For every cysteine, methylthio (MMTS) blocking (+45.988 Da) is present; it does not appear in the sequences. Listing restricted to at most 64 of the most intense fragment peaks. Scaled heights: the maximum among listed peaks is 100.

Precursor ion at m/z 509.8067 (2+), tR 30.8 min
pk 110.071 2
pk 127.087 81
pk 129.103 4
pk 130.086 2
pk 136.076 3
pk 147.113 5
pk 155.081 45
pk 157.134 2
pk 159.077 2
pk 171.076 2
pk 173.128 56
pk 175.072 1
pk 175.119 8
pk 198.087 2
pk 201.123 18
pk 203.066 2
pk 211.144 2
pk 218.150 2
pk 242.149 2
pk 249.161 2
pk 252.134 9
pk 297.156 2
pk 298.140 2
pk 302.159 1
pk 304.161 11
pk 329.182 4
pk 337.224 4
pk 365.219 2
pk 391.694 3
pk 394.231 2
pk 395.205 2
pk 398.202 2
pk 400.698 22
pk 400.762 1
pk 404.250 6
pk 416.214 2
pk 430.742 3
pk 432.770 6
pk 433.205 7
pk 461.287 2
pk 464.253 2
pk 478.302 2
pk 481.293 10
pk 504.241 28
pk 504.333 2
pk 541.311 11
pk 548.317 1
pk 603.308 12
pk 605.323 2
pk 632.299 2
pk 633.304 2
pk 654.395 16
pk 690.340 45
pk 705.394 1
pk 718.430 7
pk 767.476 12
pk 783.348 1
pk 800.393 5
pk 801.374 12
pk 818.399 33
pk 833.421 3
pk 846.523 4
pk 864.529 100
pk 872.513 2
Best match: GPPIIHSGIK
Chance of being right: 0.99
PTMs: none
Theoretical neutral mass: 1017.5971 Da
Precursor mass error: +1.7 ppm
Explained intensity: 50%
Precursor neutral mass: 1017.599 Da
Matched peaks:
m/z 110.071: immonium H
m/z 127.087: a(2)+
m/z 129.103: y(1)-H2O+
m/z 130.086: y(1)-NH3+
m/z 147.113: y(1)+
m/z 155.081: b(2)+
m/z 211.144: internal-PI
m/z 252.134: b(3)+
m/z 337.224: a(4)+
m/z 365.219: b(4)+
m/z 395.205: internal-IHSG
m/z 404.250: y(4)+
m/z 432.770: y(8)++
m/z 461.287: internal-PIIH
m/z 478.302: b(5)+
m/z 481.293: y(9)++
m/z 541.311: y(5)+
m/z 548.317: internal-PIIHS
m/z 654.395: y(6)+
m/z 767.476: y(7)+
m/z 846.523: y(8)-H2O+
m/z 864.529: y(8)+
Probable second peptide in the scan: SLQSVAEER (2+, m/z 509.76): y(1)+ 175.119, b(2)+ 201.123, y(2)+ 304.161, b(3)+ 329.182, b(4)+ 416.214, y(3)+ 433.205, y(4)+ 504.241, y(5)+ 603.308, y(6)+ 690.340, y(7)+ 818.399

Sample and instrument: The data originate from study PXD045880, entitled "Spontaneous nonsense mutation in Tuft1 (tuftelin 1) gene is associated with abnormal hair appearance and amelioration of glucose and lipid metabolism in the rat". Sample: Rattus norvegicus. Sample conditions: strain: BXH6 recombinant inbred; material: liver; genotype: wild type. Proteins were digested with trypsin. Instrument: Orbitrap Exploris 480 (fragmentation by HCD).